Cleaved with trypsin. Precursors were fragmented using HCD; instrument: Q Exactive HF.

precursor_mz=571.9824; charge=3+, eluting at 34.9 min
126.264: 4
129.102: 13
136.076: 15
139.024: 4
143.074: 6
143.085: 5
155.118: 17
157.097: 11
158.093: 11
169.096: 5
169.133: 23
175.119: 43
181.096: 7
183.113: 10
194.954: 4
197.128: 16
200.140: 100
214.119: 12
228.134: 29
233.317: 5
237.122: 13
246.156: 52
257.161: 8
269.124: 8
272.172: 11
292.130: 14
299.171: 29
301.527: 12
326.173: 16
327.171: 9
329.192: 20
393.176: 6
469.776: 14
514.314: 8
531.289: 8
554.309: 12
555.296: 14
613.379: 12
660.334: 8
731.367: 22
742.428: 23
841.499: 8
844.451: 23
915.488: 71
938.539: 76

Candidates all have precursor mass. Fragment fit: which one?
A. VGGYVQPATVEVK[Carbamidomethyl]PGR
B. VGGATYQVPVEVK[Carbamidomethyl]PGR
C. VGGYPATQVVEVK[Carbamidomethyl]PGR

Best fit: B

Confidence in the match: highly likely
Interpreted peaks: [(938.54, "y8"), (175.12, "y1"), (742.43, "y6"), (329.19, "y3"), (326.17, "int(PVE)"), (136.08, "imm. Y"), (469.78, "y8++"), (129.10, "a2"), (214.12, "b3"), (613.38, "y5"), (157.10, "b2"), (158.09, "y1-NH3"), (841.50, "y7"), (514.31, "y4"), (393.18, "int(TYQ)")]